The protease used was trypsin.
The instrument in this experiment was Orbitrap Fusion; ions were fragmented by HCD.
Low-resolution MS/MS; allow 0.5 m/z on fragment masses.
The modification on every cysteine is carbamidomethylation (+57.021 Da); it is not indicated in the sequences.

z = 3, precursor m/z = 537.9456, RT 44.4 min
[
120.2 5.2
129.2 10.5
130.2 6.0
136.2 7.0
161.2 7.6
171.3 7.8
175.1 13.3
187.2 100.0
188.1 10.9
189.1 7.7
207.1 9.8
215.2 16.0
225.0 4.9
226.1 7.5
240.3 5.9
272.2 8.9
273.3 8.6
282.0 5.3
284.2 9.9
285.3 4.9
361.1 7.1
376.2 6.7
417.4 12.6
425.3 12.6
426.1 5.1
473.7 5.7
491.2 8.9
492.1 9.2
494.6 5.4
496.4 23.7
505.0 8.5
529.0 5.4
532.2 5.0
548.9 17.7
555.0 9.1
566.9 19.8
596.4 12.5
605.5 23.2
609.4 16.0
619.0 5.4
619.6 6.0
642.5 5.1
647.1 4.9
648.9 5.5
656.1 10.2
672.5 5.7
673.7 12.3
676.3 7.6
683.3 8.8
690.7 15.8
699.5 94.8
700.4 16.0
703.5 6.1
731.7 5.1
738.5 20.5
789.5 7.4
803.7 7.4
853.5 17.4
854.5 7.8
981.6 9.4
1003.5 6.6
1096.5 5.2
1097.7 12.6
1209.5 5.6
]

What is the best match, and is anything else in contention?
1) TLSTLDKDEIASYR [99%]

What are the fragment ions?
136.2 = Imm-Y, 175.1 = y1, 187.2 = a2, 215.2 = b2, 284.2 = b3-H2O, 425.3 = y3, 491.2 = y8++, 496.4 = y4, 548.9 = y9++, 596.4 = y10-H2O++, 605.5 = y10++, 609.4 = y5, 656.1 = y11++, 699.5 = y12++, 738.5 = y6, 853.5 = y7, 854.5 = y7 M+1, 981.6 = y8, 1003.5 = b9, 1096.5 = y9